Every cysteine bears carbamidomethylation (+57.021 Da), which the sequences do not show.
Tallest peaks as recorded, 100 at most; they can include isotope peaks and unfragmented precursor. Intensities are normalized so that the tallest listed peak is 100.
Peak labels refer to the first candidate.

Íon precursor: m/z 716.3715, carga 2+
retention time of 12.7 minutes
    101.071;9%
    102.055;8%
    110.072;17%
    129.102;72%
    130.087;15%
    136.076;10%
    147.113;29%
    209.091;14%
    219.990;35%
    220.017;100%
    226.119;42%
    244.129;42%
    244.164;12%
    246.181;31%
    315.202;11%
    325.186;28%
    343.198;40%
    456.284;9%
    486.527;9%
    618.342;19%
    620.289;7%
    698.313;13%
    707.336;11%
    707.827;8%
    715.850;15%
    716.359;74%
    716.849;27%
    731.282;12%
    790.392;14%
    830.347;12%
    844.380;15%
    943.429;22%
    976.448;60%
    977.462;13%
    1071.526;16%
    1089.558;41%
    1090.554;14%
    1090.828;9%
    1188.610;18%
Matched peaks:
147.113 y1
246.181 y2
618.342 y5
790.392 y7
976.448 y9
1089.558 y10
1188.610 y11
244.129 b2
343.198 b3
456.284 b4
1071.526 b10
129.102 y1-H2O
130.087 y1-NH3
226.119 b2-H2O
325.186 b3-H2O
315.202 a3
102.055 immonium E
1090.554 y10 M+1
Hits:
1) DKVLGEGDKEDVK (prob. 0.99)
PTMs: none | Chemical formula: C60H102N16O24 | Calculated mass: 1430.7253 Da | Precursor error: +2.2 ppm | Bond coverage: 8 of 12 | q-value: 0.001 | Observed mass: 1430.728 Da

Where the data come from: Species: Plasmodium falciparum 3D7. The study characterises Cullin-RING E3 ubiquitin ligases of the malaria parasite Plasmodium falciparum. The proteins were cleaved with trypsin. Precursors were fragmented using HCD; instrument: Q Exactive HF.